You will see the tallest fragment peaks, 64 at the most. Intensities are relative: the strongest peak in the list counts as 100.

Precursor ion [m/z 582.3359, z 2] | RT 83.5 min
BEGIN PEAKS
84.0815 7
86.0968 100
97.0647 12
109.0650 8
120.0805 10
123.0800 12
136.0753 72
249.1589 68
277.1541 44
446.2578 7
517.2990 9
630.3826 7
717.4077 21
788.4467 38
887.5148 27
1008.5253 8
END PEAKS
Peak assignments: 84.08 is imm. K-NH3 | 86.10 is imm. L/I | 136.08 is imm. Y | 249.16 is a2 | 277.15 is b2 | 788.45 is y7 | 887.51 is y8
First choice: IYVVAKSMPR
Probability correct: 60%

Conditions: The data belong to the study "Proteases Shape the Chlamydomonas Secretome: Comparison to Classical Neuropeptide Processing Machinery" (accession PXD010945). The specimen is from Chlamydomonas reinhardtii. Sample conditions: material: soluble secretome of mating gametes; extract: SDS-PAGE gel slice, tryptic digest. Proteins were proteolysed with trypsin. The mass spectrometer used for acquisition was Orbitrap Fusion.